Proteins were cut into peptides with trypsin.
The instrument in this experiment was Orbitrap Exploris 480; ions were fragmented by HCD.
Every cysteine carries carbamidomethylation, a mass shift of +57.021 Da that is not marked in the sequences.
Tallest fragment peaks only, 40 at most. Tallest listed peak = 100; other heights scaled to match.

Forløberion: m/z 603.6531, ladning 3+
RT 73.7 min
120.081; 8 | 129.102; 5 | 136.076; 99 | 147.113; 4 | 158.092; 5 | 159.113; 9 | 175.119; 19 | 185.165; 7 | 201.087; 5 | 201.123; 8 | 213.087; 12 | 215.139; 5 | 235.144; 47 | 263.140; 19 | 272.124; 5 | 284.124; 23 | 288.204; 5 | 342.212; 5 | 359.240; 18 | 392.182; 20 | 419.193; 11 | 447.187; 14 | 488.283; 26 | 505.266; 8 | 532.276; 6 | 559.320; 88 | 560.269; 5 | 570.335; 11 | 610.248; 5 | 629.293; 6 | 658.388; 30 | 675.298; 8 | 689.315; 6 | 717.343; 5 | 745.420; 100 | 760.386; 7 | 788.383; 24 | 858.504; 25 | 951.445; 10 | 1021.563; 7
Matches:
1) YVELPDAYLSVAEALR (99%)
Formula: C83H129N19O26 | Matched intensity: 87% | Backbone bonds with an ion: 13 of 15 | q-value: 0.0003 | Order taken from the database: Y1-V2, P5-D6
Peak identities:
120.081; 8 <?> | 129.102; 5 <?> | 136.076; 99 <Imm-Y> | 147.113; 4 <?> | 158.092; 5 <y1-NH3> | 159.113; 9 <?> | 175.119; 19 <y1> | 185.165; 7 <?> | 201.087; 5 <AE internal> | 201.123; 8 <LS internal> | 213.087; 12 <PD internal> | 215.139; 5 <?> | 235.144; 47 <a2> | 263.140; 19 <b2> | 272.124; 5 <AEA internal> | 284.124; 23 <PDA internal> | 288.204; 5 <y2> | 342.212; 5 <y3-NH3> | 359.240; 18 <y3> | 392.182; 20 <b3> | 419.193; 11 <?> | 447.187; 14 <PDAY internal> | 488.283; 26 <y4> | 505.266; 8 <b4> | 532.276; 6 <?> | 559.320; 88 <y5> | 560.269; 5 <PDAYL internal> | 570.335; 11 <?> | 610.248; 5 <?> | 629.293; 6 <?> | 658.388; 30 <y6> | 675.298; 8 <?> | 689.315; 6 <?> | 717.343; 5 <b6> | 745.420; 100 <y7> | 760.386; 7 <a7> | 788.383; 24 <b7> | 858.504; 25 <y8> | 951.445; 10 <b8> | 1021.563; 7 <y9>